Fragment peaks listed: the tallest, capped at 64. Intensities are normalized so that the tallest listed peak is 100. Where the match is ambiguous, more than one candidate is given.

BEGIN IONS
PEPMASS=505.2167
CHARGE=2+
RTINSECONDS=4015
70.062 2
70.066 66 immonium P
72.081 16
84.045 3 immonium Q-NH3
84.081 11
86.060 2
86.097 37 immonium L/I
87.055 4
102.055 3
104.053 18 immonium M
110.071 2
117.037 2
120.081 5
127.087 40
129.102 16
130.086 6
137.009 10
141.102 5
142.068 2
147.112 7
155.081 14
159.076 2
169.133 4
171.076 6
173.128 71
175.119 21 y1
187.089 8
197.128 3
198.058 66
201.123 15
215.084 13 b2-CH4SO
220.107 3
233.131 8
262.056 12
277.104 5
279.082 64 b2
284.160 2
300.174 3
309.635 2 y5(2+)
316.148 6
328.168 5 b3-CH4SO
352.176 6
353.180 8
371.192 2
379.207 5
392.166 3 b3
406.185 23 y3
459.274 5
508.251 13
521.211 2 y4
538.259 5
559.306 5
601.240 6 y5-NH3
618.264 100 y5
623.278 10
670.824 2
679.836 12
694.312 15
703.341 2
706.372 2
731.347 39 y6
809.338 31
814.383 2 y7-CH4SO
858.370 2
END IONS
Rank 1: MM[Oxidation]IPDCQR
Assignment confidence: moderate
Not ruled out: M[Oxidation]MIPDCQR [very low]
Localization is not certain.

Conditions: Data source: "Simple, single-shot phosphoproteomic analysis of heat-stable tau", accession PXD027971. Species in the dataset: Macaca mulatta and Rattus norvegicus. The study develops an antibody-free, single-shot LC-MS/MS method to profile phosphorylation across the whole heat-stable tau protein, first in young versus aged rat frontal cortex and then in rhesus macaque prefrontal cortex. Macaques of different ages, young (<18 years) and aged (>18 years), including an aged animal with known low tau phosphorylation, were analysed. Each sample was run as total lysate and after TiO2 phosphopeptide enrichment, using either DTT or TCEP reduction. Sample details: material: dorsolateral prefrontal cortex; time: 19.5 years of age; age group: aged, low tau phosphorylation; extract: heat-stable fraction, total lysate (unenriched). Proteolysis was carried out with trypsin. Recorded on Q Exactive.